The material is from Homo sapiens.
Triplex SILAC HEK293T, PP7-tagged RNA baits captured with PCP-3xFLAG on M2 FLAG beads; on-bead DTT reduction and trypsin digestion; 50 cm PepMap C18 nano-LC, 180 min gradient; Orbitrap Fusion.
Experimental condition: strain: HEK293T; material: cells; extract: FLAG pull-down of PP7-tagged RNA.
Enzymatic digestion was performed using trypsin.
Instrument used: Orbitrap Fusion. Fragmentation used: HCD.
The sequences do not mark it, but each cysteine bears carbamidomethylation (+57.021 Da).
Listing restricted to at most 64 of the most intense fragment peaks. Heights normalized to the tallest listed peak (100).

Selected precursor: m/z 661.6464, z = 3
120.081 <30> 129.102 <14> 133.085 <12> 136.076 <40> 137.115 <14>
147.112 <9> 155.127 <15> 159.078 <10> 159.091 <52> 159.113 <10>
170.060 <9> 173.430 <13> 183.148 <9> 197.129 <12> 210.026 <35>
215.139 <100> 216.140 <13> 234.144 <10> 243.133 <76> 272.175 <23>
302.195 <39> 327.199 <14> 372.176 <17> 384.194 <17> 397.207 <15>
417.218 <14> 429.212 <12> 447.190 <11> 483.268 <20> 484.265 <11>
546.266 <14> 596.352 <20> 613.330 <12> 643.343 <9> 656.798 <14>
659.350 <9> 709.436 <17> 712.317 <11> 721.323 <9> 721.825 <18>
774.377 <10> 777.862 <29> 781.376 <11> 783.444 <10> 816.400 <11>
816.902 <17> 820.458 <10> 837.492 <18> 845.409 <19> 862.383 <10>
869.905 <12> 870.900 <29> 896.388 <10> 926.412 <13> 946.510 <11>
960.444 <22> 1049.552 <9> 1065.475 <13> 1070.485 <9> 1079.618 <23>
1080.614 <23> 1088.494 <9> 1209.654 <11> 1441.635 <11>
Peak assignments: 155.127 y1 | 302.195 y2 | 417.218 y3 | 546.266 y4 | 659.350 y5 | 774.377 y6 | 845.409 y7 | 960.444 y8 | 1088.494 y9 | 656.798 y11^2 | 1441.635 y12 | 721.323 y12^2 | 777.862 y13^2 | 870.900 y14^2 | 243.133 b2 | 429.212 b3 | 137.115 y1-H2O | 1070.485 y9-H2O | 712.317 y12-H2O^2 | 862.383 y14-NH3^2 | 926.412 y15-H2O^2 | 215.139 a2 | 120.081 imm. F | 159.091 imm. W | 216.140 a2 isotope
Proposed sequence: IEWLESHQDADIEDFK(+8) (99%)
Modified residues: a heavy SILAC label on K16
Monoisotopic mass: 1981.9149 Da
Precursor error: +1.3 ppm
Explained intensity: 50%
Bond coverage: 13 of 15
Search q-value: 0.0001
Protein: Endoplasmic reticulum chaperone BiP (HSPA5, P11021)
Position in protein: 602-617
Taxon: Homo sapiens